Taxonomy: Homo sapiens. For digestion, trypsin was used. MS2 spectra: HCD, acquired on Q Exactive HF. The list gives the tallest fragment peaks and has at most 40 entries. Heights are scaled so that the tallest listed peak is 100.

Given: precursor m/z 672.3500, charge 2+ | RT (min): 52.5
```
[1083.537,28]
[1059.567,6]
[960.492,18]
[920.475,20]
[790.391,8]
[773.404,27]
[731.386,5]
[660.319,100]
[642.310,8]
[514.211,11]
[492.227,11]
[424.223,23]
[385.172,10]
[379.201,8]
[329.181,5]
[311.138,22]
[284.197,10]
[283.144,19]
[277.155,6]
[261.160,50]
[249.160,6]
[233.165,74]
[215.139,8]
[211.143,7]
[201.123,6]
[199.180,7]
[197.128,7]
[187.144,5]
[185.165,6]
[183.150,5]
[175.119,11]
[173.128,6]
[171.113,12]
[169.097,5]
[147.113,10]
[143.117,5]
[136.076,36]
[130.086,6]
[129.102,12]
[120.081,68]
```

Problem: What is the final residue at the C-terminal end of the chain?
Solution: That is lysine (K).

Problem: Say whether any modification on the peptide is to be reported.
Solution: No, none.

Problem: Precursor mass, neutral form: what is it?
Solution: Multiplying (m/z − 1.00728) by 2 gives a neutral mass of 1342.685 Da.

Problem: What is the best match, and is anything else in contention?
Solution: FLYFLPASEEK, probability 99%

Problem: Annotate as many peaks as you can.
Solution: 120.08 = immonium F | 129.10 = y1-H2O | 130.09 = y1-NH3 | 136.08 = immonium Y | 147.11 = y1 | 169.10 = int(PA) | 183.15 = int(LP-CO) | 211.14 = int(LP) | 233.17 = a2 | 249.16 = int(LY-CO) | 261.16 = b2 | 277.16 = int(LY) | 283.14 = int(YF-CO) | 311.14 = int(YF) | 385.17 = int(PASE) | 424.22 = b3 | 492.23 = y4 | 514.21 = int(PASEE) | 642.31 = y6-H2O | 660.32 = y6 | 773.40 = y7 | 920.48 = y8 | 1083.54 = y9

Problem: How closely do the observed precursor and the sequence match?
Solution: Calc. m/z 672.3477, error +3.4 ppm.

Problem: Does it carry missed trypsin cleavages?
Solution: No site was missed.

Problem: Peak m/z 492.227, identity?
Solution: For m/z 492.227, the assignment is y4: the last 4 residues (SEEK), charge 1+.